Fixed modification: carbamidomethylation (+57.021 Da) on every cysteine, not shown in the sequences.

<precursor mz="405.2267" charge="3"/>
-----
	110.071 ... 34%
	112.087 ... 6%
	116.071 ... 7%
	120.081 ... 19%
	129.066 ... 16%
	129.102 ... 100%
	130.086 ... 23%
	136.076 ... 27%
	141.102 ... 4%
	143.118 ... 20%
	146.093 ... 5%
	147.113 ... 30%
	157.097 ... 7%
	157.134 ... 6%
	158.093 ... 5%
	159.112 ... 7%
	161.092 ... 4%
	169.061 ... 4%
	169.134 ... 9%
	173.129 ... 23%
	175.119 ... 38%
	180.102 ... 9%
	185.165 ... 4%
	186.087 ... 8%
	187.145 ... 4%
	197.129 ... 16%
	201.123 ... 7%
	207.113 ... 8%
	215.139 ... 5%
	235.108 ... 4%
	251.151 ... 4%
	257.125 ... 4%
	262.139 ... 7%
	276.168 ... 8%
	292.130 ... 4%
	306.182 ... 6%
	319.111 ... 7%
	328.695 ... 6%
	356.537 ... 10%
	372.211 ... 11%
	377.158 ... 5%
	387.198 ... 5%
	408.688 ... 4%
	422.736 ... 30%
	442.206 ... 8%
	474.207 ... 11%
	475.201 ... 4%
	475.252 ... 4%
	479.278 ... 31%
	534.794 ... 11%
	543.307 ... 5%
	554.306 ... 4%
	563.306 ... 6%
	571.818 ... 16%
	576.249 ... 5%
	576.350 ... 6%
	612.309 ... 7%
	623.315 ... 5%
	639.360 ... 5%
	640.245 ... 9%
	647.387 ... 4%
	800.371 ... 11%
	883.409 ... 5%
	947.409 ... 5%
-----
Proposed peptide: AGQLTSPLRDR, 99%
Molecular formula: C50H88N18O17; Calculated mass: 1212.6575 Da; Precursor error: +0.6 ppm; Cleavages seen: 7 of 10; Source protein: Holliday junction branch migration complex subunit RuvB (ruvB, A0A857DJW5); Protein positions: 160-170; Precursor neutral mass: 1212.658 Da; Order not fixed by the main ion series: P7-D10
Peak assignments: immonium R-NH3 112.087, b2 129.066, y1-NH3 158.093, y1 175.119, b3 257.125, y5++ 328.695, y6++ 372.211, y7++ 422.736, y8++ 479.278, y9-NH3++ 534.794, y9++ 543.307, y10-NH3++ 563.306, y10++ 571.818, y5-NH3 639.360
Further peaks fit a co-eluting peptide: GVIM(ox)GMHNVDK [z=3] - y1 147.113, b2 157.097, y2 262.139, y4 475.252, y5 612.309, y7 800.371, y8 947.409

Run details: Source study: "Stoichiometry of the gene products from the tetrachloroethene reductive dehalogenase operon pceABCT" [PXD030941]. Species: Dehalobacter restrictus. Digestion: trypsin. Fragmentation by HCD; spectra measured on Orbitrap Exploris 480.